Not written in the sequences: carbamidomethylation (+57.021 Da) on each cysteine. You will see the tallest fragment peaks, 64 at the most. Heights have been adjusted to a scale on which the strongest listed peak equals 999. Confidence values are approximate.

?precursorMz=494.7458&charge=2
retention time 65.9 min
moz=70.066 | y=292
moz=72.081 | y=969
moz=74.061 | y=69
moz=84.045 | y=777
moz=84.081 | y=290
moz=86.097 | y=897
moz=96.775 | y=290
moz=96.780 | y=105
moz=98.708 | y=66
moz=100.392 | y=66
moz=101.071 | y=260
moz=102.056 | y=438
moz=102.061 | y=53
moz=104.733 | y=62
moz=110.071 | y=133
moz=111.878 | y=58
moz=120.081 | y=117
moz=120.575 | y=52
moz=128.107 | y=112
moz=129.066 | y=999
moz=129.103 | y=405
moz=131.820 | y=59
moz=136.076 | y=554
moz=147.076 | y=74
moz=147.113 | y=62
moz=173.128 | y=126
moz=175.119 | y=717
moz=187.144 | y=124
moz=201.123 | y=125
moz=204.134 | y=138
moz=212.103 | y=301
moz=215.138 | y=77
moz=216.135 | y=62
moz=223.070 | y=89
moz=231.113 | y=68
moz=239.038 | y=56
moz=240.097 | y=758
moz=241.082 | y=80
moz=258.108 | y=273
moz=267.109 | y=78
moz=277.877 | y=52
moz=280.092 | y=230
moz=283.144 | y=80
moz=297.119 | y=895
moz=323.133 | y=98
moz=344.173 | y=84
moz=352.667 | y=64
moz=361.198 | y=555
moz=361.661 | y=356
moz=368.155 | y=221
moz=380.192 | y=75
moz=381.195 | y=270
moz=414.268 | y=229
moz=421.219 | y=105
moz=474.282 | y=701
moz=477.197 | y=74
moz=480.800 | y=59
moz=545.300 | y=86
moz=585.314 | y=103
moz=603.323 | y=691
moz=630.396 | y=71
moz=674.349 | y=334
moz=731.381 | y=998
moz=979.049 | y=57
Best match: EQGAELWR, confident, 99%
PTMs: none | Formula: C43H65N13O14 | Calculated monoisotopic mass: 987.4774 Da | Backbone bonds with an ion: 5 of 7 | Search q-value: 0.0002 | Species: Escherichia coli
Peak identities:
moz=70.066 | y=292 | annotation=unknown
moz=72.081 | y=969 | annotation=unknown
moz=74.061 | y=69 | annotation=unknown
moz=84.045 | y=777 | annotation=imm E-H2O
moz=84.081 | y=290 | annotation=unknown
moz=86.097 | y=897 | annotation=imm L/I
moz=96.775 | y=290 | annotation=unknown
moz=96.780 | y=105 | annotation=unknown
moz=98.708 | y=66 | annotation=unknown
moz=100.392 | y=66 | annotation=unknown
moz=101.071 | y=260 | annotation=imm Q
moz=102.056 | y=438 | annotation=a1
moz=102.061 | y=53 | annotation=unknown
moz=104.733 | y=62 | annotation=unknown
moz=110.071 | y=133 | annotation=unknown
moz=111.878 | y=58 | annotation=unknown
moz=120.081 | y=117 | annotation=unknown
moz=120.575 | y=52 | annotation=unknown
moz=128.107 | y=112 | annotation=unknown
moz=129.066 | y=999 | annotation=int. GA
moz=129.103 | y=405 | annotation=unknown
moz=131.820 | y=59 | annotation=unknown
moz=136.076 | y=554 | annotation=unknown
moz=147.076 | y=74 | annotation=unknown
moz=147.113 | y=62 | annotation=unknown
moz=173.128 | y=126 | annotation=unknown
moz=175.119 | y=717 | annotation=y1
moz=187.144 | y=124 | annotation=unknown
moz=201.123 | y=125 | annotation=unknown
moz=204.134 | y=138 | annotation=unknown
moz=212.103 | y=301 | annotation=unknown
moz=215.138 | y=77 | annotation=unknown
moz=216.135 | y=62 | annotation=unknown
moz=223.070 | y=89 | annotation=unknown
moz=231.113 | y=68 | annotation=unknown
moz=239.038 | y=56 | annotation=unknown
moz=240.097 | y=758 | annotation=b2-H2O
moz=241.082 | y=80 | annotation=b2-NH3
moz=258.108 | y=273 | annotation=b2
moz=267.109 | y=78 | annotation=unknown
moz=277.877 | y=52 | annotation=unknown
moz=280.092 | y=230 | annotation=unknown
moz=283.144 | y=80 | annotation=unknown
moz=297.119 | y=895 | annotation=b3-H2O
moz=323.133 | y=98 | annotation=unknown
moz=344.173 | y=84 | annotation=y2-NH3
moz=352.667 | y=64 | annotation=unknown
moz=361.198 | y=555 | annotation=y2
moz=361.661 | y=356 | annotation=unknown
moz=368.155 | y=221 | annotation=b4-H2O
moz=380.192 | y=75 | annotation=unknown
moz=381.195 | y=270 | annotation=unknown
moz=414.268 | y=229 | annotation=unknown
moz=421.219 | y=105 | annotation=y7-H2O(2+)
moz=474.282 | y=701 | annotation=y3
moz=477.197 | y=74 | annotation=unknown
moz=480.800 | y=59 | annotation=unknown
moz=545.300 | y=86 | annotation=unknown
moz=585.314 | y=103 | annotation=y4-H2O
moz=603.323 | y=691 | annotation=y4
moz=630.396 | y=71 | annotation=unknown
moz=674.349 | y=334 | annotation=unknown
moz=731.381 | y=998 | annotation=y6
moz=979.049 | y=57 | annotation=unknown

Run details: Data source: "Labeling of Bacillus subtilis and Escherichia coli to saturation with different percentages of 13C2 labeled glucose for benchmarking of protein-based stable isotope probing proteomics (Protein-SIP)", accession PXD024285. The study covers Escherichia coli and Bacillus subtilis subsp. subtilis 6051-HGW. Conditions of this sample: strain: K12; material: cells; medium: M9 minimal medium with glucose; treatment: glucose-2-13C labeling; dose: 0% 13C2 glucose (natural abundance). Proteins were cut into peptides with trypsin. Fragmentation was carried out by HCD, with Q Exactive Plus as the instrument.